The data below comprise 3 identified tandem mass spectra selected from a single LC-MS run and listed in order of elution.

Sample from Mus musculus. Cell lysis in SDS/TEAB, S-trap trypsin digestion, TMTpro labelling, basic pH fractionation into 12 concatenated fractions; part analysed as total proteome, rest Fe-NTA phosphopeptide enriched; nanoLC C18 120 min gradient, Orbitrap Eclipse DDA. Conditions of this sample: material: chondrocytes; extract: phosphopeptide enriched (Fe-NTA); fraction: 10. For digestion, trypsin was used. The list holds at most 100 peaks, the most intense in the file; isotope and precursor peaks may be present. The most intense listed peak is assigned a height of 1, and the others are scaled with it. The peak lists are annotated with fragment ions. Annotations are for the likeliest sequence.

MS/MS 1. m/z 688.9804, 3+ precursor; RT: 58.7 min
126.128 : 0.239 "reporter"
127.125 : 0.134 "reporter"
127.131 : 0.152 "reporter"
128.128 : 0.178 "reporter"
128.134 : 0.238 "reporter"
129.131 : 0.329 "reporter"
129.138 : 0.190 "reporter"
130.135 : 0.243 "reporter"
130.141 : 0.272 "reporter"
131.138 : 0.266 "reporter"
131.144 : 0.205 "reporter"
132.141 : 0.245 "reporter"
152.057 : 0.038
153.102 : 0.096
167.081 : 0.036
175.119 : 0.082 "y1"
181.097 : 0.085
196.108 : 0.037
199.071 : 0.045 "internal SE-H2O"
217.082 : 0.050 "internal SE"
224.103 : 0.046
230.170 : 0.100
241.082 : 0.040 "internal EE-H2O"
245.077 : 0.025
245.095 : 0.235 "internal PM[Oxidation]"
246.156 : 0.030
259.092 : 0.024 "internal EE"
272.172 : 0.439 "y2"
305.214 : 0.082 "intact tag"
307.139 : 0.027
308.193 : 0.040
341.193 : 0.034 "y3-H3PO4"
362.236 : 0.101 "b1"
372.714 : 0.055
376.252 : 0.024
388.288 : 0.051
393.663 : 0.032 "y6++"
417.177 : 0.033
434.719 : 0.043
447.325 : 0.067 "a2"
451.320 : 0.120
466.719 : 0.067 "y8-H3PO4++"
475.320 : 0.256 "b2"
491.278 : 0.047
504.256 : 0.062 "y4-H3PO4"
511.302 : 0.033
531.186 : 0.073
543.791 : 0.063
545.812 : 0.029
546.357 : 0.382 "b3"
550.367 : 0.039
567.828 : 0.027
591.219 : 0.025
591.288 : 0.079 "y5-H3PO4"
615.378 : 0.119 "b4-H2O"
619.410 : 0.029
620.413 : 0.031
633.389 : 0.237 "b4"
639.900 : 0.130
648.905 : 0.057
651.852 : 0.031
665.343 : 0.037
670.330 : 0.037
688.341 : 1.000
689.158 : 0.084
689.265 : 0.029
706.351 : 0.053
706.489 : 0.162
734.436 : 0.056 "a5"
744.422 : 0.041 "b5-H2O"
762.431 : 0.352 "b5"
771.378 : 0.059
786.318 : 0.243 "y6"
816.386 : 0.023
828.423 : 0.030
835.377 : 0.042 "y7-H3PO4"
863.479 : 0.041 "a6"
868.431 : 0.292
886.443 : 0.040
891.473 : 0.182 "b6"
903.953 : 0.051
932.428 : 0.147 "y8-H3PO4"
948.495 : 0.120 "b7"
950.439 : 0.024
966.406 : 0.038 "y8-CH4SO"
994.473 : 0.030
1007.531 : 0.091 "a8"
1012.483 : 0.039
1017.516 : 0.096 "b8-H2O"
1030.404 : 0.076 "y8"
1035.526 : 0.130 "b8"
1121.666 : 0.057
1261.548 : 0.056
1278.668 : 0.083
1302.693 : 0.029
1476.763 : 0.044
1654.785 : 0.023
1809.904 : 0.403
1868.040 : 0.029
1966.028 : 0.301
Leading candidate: [TMTpro]-GIASEEGSPM[Oxidation]PSYS[Phospho]PR 0.99
Elemental formula: C78[13C]7H135N20[15N]2O33PS; Share of listed intensity explained: 60%; Species: Mus musculus; Neutral mass: 2063.919 Da

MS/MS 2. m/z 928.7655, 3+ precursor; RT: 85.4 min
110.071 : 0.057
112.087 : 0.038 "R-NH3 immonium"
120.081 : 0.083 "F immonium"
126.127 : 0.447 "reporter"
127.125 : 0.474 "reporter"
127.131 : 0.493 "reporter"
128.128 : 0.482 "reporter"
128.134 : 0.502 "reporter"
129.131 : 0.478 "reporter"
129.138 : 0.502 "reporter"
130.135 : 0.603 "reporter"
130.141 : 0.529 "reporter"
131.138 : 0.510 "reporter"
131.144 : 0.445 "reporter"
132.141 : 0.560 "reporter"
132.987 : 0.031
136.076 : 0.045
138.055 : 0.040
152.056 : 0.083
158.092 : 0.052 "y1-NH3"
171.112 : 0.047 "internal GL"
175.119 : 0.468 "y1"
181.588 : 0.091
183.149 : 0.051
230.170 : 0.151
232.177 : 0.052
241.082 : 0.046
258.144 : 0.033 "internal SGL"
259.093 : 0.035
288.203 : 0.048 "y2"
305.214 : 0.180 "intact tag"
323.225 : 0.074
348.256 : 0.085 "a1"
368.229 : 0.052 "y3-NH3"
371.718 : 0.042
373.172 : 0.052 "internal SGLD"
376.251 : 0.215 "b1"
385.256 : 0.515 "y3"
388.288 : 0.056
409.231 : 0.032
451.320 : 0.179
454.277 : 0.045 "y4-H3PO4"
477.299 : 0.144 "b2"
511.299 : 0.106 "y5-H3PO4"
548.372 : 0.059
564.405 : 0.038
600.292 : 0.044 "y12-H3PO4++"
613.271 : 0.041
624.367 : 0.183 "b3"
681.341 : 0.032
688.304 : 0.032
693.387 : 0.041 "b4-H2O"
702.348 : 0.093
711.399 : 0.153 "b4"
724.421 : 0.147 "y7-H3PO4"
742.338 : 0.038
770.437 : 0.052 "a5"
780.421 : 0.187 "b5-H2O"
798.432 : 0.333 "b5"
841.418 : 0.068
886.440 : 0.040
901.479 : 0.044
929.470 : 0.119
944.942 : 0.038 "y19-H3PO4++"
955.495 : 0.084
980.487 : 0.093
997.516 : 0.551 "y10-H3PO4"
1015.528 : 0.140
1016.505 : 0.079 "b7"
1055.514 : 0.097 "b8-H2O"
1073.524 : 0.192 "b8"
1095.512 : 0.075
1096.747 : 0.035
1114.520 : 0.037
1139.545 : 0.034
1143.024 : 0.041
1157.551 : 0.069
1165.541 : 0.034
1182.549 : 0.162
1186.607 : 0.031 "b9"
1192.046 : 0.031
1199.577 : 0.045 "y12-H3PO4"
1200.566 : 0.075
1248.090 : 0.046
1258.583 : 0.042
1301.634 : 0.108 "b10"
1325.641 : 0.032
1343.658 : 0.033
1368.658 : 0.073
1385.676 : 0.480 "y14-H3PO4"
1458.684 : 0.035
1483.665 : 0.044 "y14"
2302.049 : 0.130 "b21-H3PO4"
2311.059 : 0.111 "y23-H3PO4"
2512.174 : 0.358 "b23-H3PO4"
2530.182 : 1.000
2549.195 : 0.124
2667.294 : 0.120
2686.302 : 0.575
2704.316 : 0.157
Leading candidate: [TMTpro]-ATFSSMSGLDSVSDSGEGRGS[Phospho]PLR 0.99
Elemental formula: C105[13C]7H184N31[15N]2O45PS; Share of listed intensity explained: 71%; Species: Mus musculus; Neutral mass: 2783.275 Da

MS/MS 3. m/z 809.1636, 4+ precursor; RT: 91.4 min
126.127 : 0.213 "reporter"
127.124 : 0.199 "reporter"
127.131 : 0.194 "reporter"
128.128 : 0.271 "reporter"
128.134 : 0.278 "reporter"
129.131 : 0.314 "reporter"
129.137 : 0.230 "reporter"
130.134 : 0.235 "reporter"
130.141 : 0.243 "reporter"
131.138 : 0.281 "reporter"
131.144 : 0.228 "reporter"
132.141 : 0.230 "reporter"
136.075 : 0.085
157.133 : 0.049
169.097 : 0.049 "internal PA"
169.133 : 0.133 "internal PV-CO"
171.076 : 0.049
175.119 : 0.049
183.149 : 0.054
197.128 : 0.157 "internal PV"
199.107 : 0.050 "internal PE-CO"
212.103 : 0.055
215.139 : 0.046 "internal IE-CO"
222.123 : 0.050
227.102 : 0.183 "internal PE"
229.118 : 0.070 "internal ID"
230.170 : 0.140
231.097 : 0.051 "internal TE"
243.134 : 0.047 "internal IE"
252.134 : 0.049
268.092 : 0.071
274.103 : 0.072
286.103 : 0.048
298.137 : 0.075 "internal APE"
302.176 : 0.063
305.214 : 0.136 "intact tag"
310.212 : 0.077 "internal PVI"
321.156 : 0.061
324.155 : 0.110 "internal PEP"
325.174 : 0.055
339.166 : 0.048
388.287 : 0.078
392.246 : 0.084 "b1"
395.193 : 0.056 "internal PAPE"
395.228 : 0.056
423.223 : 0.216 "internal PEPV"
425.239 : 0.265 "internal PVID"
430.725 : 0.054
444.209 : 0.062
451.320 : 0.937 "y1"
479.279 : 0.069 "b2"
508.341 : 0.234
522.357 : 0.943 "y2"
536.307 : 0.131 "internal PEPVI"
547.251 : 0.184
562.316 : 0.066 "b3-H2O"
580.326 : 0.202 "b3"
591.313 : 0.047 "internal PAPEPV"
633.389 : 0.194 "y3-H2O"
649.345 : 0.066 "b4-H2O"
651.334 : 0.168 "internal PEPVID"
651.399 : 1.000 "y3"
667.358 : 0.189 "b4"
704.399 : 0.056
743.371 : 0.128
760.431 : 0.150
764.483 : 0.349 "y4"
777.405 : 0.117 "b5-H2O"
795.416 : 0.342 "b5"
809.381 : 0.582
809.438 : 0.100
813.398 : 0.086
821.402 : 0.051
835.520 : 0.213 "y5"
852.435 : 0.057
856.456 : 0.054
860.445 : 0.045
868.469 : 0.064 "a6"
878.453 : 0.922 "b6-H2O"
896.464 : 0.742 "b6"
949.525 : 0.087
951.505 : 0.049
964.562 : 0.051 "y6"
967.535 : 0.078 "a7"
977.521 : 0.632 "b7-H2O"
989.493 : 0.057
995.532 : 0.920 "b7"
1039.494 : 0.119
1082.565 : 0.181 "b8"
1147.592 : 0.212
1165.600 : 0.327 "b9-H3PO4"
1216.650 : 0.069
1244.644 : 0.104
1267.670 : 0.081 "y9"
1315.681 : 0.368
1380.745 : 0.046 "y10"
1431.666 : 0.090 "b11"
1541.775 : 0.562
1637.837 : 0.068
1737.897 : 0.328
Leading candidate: [TMTpro]-SSTSQTVST[Phospho]PAPEPVIDSTEAIEAK[TMTpro] 0.98
Elemental formula: C123[13C]14H228N29[15N]4O53P; Share of listed intensity explained: 74%; Species: Mus musculus; Neutral mass: 3232.625 Da